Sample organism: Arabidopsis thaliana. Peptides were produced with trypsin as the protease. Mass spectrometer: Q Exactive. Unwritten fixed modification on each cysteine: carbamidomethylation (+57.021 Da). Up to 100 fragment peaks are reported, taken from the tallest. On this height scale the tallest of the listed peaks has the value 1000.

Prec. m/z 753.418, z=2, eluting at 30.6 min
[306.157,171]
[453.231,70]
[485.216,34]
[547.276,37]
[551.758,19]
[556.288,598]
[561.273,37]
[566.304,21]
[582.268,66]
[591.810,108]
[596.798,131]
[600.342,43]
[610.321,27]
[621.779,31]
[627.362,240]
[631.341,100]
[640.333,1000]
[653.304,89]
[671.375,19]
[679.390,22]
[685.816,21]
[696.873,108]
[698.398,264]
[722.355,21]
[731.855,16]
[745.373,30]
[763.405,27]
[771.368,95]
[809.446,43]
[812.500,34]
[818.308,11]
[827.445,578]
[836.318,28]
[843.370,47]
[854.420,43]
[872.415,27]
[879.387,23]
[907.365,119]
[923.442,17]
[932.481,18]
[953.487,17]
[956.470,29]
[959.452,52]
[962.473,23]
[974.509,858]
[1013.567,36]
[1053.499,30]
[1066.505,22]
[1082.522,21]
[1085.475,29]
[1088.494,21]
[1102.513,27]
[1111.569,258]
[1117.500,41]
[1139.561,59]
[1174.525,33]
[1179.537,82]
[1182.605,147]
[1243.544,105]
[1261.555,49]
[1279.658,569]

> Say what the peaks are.
627.36 is y6; 698.40 is y7; 827.45 is y8; 974.51 is y9; 1111.57 is y10; 556.29 is y10(2+); 1182.61 is y11; 591.81 is y11(2+); 1279.66 is y12; 640.33 is y12(2+); 696.87 is y13(2+); 679.39 is b6; 306.16 is int PAH; 485.22 is int AHFE; 582.27 is int PAHFE; 653.30 is int PAHFEA

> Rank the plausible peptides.
IIPAHFEAPINAGR
P(correct): 0.99

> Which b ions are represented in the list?
b6.